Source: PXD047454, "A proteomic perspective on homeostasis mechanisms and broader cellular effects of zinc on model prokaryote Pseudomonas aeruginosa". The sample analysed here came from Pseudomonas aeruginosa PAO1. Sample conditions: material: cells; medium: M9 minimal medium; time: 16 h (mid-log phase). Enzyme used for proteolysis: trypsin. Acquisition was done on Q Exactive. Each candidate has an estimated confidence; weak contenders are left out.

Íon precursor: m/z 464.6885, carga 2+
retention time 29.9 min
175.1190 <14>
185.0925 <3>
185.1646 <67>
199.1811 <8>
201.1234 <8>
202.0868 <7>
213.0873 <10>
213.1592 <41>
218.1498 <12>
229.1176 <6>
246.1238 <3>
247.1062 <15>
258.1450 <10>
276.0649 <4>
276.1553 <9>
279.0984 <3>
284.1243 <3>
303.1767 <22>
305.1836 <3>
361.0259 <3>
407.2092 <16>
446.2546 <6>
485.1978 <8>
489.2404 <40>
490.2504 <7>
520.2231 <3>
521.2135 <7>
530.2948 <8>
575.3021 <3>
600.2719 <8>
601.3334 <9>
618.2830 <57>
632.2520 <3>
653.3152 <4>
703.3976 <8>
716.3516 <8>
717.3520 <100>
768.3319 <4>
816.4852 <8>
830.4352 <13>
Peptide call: C[Carbamidomethyl]DYDVEK
Confidence: 0.90
Modified residues: carbamidomethylation on C1; Chemical formula: C38H57N9O16S; Share of listed intensity explained: 6%; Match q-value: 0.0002; From protein: ATP-dependent Clp protease ATP-binding subunit ClpX (clpX, Q9I2U0); Position in protein: 170-176; Organism: Pseudomonas aeruginosa; Precursor neutral mass: 927.362 Da; Stretches of unproven order: C1-D2, D4-V5, E6-K7
Peak labels:
258.1450  y2-H2O
276.1553  y2
490.2504  y4
653.3152  y5
276.0649  b2
Likely co-fragmented peptide: VLVEGEQR, charge 2, m/z 465.26; its peaks: y1 175.1190, b2 213.1592, y2 303.1767, y4 489.2404, y5 618.2830, y6 717.3520, y7 830.4352